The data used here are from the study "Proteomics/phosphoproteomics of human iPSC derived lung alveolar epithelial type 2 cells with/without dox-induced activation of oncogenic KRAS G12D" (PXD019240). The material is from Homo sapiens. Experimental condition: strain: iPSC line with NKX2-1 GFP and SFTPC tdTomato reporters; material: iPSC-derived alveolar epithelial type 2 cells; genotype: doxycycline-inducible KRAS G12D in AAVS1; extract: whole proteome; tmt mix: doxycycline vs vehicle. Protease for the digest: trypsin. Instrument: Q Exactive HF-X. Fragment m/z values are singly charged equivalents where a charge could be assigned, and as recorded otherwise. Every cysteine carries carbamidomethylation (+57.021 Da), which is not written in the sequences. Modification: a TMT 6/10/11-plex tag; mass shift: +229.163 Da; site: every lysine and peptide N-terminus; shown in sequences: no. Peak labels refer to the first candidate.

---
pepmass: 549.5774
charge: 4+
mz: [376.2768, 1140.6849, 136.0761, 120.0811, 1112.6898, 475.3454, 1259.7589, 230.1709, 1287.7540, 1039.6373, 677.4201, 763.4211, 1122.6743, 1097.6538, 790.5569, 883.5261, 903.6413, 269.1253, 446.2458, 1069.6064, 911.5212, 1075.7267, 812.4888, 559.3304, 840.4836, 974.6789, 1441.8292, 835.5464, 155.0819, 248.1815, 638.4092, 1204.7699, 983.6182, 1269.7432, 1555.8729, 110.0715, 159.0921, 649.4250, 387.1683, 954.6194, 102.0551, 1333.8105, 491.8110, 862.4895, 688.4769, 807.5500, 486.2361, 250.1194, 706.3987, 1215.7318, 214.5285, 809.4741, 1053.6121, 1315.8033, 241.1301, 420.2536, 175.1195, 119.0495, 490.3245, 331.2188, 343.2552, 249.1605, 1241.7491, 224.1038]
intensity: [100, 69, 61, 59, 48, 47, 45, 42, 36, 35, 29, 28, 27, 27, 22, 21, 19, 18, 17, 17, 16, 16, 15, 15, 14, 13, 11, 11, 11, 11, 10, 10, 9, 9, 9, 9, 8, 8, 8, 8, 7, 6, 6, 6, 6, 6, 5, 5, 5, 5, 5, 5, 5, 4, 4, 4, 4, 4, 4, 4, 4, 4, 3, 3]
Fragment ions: 376.2768 = y1, 790.5569 = y3, 903.6413 = y4, 974.6789 = y5, 1075.7267 = y6, 1204.7699 = y7, 1333.8105 = y8, 331.2188 = b1, 446.2458 = b2, 559.3304 = b3, 706.3987 = b4, 763.4211 = b5, 862.4895 = b6, 1315.8033 = y8-H2O, 102.0551 = imm E, 120.0811 = imm F, 230.1709 = intact tag
Ranking:
1. TDIFGVEETAIGKK (99%)
Modifications: only the fixed ones
Mass error: -0.6 ppm
Protein match: Splicing factor 3A subunit 1 (SF3A1, Q15459)
Position in protein: 474-487
Organism: Homo sapiens